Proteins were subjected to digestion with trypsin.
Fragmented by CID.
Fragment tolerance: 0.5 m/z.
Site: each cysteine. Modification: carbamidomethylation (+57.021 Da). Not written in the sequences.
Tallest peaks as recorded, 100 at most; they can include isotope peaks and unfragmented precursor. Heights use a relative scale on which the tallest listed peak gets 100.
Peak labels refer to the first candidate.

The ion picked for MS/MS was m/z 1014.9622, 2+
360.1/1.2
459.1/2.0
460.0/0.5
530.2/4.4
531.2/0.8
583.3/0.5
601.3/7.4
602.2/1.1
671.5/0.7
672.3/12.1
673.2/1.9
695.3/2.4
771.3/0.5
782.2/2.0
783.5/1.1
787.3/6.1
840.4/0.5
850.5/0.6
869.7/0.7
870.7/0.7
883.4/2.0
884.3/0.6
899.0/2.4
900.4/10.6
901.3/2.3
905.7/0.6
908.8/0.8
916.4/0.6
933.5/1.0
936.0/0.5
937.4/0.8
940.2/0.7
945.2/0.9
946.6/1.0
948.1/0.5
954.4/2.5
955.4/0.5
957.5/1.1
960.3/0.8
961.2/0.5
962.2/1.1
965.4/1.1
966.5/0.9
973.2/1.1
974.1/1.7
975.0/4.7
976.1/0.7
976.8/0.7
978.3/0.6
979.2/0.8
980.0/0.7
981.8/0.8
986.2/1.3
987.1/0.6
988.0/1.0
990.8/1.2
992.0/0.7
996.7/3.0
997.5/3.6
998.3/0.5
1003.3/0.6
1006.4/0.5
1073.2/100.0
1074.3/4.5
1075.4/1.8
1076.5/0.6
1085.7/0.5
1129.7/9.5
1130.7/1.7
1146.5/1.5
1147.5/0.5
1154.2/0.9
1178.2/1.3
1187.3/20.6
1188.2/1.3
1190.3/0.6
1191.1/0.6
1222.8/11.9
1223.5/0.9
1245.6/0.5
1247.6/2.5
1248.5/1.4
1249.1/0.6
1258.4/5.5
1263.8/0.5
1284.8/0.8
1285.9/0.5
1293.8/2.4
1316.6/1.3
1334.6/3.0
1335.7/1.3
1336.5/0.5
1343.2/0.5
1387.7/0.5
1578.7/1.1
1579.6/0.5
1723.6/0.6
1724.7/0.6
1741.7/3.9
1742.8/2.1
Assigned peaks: 695.3 is y6; 782.2 is y7; 883.4 is y8; 884.3 is y8 iso1; 954.4 is y9; 955.4 is y9 iso1; 1247.6 is b13; 1248.5 is b13 iso1; 1334.6 is b14; 1335.7 is b14 iso1; 1741.7 is b17; 1742.8 is b17 iso1
Peptide call: DVPSSTGTCGLATSPFYPTA
Confidence: very likely, 90%
Modified residues: only the fixed ones
Chemical formula: C88H133N21O32S
Precursor mass error: -2.4 ppm
Intensity explained: 8%
Bonds covered: 5 of 19
Residues whose order the peaks leave open: D1-L11, P15-Y17, P18-A20